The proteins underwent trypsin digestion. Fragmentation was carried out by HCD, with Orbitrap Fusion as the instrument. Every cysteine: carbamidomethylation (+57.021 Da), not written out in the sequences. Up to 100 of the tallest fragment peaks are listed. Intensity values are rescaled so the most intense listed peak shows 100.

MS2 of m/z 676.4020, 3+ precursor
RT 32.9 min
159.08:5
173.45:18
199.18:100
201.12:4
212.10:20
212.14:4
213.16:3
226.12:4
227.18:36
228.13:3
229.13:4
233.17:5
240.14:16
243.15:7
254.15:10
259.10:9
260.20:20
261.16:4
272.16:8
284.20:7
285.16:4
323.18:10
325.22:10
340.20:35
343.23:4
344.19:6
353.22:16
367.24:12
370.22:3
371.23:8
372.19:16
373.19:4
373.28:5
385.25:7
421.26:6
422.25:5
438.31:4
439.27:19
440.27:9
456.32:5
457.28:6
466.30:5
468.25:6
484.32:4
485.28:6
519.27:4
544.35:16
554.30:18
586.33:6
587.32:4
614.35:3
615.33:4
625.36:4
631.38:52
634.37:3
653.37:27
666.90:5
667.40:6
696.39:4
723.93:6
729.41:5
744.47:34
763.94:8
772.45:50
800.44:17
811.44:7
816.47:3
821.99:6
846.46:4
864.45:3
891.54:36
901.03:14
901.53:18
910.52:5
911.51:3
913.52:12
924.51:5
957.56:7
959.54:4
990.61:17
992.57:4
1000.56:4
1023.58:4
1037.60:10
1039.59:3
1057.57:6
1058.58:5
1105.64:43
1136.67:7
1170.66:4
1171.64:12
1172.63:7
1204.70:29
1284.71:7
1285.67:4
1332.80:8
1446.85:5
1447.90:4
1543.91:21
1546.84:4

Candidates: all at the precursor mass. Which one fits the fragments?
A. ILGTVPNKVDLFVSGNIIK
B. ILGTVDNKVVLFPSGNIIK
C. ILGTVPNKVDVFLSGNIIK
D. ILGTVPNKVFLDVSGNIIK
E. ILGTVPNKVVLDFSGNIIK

ILGTVPNKVDVFLSGNIIK (C). The number of matched b and y ions is 21 for A, 13 for B, 24 for C, 19 for D and 19 for E.

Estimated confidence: firm, 99%
Assigned peaks:
ion	m/z
y2 +IK	260.20
y3 +I	373.28
y5 +GN	544.35
y6 +S	631.38
y7 +L	744.47
y8 +F	891.54
y9 +V	990.61
y10 +D	1105.64
y11 +V	1204.70
y12 +K	1332.80
y12²⁺	666.90
y13 +N	1446.85
y13²⁺	723.93
y14 +P	1543.91
y14²⁺	772.45
y15²⁺ +V	821.99
y17²⁺ +GT	901.03
y18²⁺ +L	957.56
b2 +IL	227.18
b3 +G	284.20
b4 +T	385.25
b5 +V	484.32
b10	1037.60
b11 +V	1136.67
y6-NH3	614.35
y14-NH3²⁺	763.94
b4-H2O	367.24
b5-H2O	466.30
a2	199.18
a5	456.32
internal-TV	201.12
internal-PN	212.10
internal-NK	243.15
internal-LGT-H2O	254.15
internal-SGN	259.10
internal-LGT	272.16
internal-PNK	340.20
internal-LGTV	371.23
internal-LSGN	372.19
internal-VPNK	439.27
internal-PNKVD	554.30
internal-PNKVDV	653.37
y12²⁺ isotope	667.40
y17²⁺ isotope	901.53